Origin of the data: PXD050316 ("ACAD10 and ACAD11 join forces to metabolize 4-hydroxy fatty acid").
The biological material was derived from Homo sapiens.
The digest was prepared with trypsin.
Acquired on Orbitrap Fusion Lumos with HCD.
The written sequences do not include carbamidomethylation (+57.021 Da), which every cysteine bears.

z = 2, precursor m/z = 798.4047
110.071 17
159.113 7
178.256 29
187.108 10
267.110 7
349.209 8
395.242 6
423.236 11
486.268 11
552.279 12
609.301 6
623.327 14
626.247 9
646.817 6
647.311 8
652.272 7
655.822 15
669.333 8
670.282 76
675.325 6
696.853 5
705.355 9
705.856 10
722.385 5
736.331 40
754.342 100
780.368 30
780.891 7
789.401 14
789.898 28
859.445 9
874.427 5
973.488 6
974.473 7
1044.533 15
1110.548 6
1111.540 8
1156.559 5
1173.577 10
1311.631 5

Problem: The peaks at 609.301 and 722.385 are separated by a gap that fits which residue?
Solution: Measured gap 113.084 versus residue mass 113.084: a match to leucine or isoleucine (L/I).

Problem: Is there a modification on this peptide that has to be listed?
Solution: No modifications to list.

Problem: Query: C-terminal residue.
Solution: K, that is, lysine.

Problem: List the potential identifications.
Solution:
1) SVVHEGLHNHHTTK (confidence 99%)

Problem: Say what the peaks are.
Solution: y3 349.209, y4 486.268, y5 623.327, y7 874.427, y9 1044.533, y10 1173.577, y11^2+ 655.822, y12^2+ 705.355, b2 187.108, b4 423.236, b5 552.279, b6 609.301, b7 722.385, b8 859.445, b9 973.488, b10 1110.548, y10-17 1156.559, y11-18^2+ 646.817, y11-17^2+ 647.311, a2 159.113, a4 395.242, prec-18^2+ 789.401, prec-17^2+ 789.898, internal-HE 267.110, imm(H) 110.071, y12^2+ M+1 705.856

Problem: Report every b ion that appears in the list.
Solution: b2, b4, b5, b6, b7, b8, b9 and b10.